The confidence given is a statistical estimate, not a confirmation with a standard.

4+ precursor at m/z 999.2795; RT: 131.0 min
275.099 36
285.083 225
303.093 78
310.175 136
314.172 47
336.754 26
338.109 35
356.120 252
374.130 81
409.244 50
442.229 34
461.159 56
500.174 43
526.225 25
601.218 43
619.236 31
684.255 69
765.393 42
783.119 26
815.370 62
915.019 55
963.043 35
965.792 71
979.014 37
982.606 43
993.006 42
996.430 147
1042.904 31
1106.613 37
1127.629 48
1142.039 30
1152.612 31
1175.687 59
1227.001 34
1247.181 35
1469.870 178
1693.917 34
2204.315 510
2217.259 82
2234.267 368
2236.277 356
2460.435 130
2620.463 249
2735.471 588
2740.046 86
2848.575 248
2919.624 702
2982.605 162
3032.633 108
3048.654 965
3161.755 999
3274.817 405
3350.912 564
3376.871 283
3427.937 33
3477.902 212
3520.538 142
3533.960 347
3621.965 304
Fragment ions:
mz,ion
275.099,a(3)
285.083,b(3)-H2O
303.093,b(3)
310.175,y(2)
314.172,int(LEA)
356.120,b(4)-H2O
374.130,b(4)
409.244,y(3)
442.229,int(PTDK)
461.159,b(5)
500.174,b(6)-H2O
601.218,b(7)-H2O
619.236,b(7)
783.119,y(20)^3
1469.870,y(12)
2217.259,y(19)-NH3
2234.267,y(19)
2460.435,y(21)
2620.463,y(22)
2735.471,y(23)
2848.575,y(24)
2919.624,y(25)
3048.654,y(26)
3161.755,y(27)
3274.817,y(28)
3533.960,y(31)
Top candidate: [+43.0058]-DGSASGTTLLEALDC[+57.0215]ILPPTRPTDKPLRLPLQDVYK
Posterior probability: 0.40
Close rivals: none found

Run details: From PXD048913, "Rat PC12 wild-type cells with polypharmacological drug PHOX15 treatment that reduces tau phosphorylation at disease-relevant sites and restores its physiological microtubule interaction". Source species: Rattus norvegicus. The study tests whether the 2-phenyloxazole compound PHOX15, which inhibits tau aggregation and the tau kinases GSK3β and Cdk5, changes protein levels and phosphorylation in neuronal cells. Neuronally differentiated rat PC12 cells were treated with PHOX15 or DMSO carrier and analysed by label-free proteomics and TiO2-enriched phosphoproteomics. The digestion used trypsin. Note that the instrument was Q Exactive.